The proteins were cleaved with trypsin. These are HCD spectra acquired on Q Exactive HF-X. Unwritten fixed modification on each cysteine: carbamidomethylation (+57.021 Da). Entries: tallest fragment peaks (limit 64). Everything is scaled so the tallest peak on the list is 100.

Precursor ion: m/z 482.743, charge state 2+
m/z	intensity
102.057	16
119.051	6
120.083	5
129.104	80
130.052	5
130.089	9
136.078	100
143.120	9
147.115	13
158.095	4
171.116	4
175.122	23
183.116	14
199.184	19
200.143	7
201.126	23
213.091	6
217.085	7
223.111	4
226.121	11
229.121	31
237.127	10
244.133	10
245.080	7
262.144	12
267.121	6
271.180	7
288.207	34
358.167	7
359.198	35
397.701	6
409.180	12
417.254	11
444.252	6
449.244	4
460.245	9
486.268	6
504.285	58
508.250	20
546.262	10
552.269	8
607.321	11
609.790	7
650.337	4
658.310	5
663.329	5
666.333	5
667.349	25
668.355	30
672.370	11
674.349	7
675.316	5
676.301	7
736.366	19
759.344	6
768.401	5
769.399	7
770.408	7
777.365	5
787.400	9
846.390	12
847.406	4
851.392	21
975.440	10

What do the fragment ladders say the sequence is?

The precursor sits at m/z 482.743 with charge 2+, so the neutral mass is 963.471 Da.

y ladder (C-terminus first), start = water + proton (19.018):
y1 147.115: +128.097 = K
y2 262.144: +115.029 = D
y3 409.180: +147.036 = M(+15.99)
y4 508.250: +99.070 = V
y5 607.321: +99.071 = V
y6 736.366: +129.045 = E
y7 851.392: +115.026 = D
From the end of the y ladder to the whole peptide (MH+): 113.09 = L/I

For the b series, read from the N-terminus and start from a proton (1.007):
b2 229.121: +228.114 = maybe D + L/I, or E + V; order not shown
b3 358.167: +129.046 = E

Assigned peptide LDEVVM[Oxidation]DK, theoretical mass 963.458 Da. The mass differences alone cannot distinguish L from I.

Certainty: confident
Explained peaks: imm. E (102.057); y1-H2O (129.104); y1-NH3 (130.089); y1 (147.115); a2 (201.126); b2 (229.121); y2-H2O (244.133); y2 (262.144); b3 (358.167); y3 (409.180); y4-CH4SO (444.252); y4 (508.250); y5 (607.321); y6-CH4SO (672.370); y6 (736.366); y7-CH4SO (787.400); y7 (851.392)
Likely interfering peptide: AKGSSDETYSELR (3+, m/z 481.57): y1 (175.122); b2 (200.143); y2 (288.207); y3 (417.254); y4 (504.285); b6 (546.262); y5 (667.349); y6 (768.401)